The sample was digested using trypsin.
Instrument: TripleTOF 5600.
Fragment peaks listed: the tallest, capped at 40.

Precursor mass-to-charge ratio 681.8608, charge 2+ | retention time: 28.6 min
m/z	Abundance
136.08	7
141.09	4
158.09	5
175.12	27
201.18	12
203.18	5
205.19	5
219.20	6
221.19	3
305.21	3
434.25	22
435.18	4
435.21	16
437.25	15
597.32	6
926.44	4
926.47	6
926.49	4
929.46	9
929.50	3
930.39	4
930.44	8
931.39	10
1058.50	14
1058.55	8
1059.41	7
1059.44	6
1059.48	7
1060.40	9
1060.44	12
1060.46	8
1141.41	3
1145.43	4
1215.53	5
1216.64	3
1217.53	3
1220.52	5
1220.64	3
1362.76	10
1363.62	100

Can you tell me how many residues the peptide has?
A total of 8 residues.

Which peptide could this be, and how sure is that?
[+304.2054]-EYTLDVYR
Estimated probability: 0.98
Alternatives: none

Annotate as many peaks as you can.
175.12 y1; 434.25 b1; 437.25 y3; 929.46 y7; 136.08 Imm-Y; 926.47 b5; 597.32 b2; 158.09 y1-NH3; 305.21 whole tag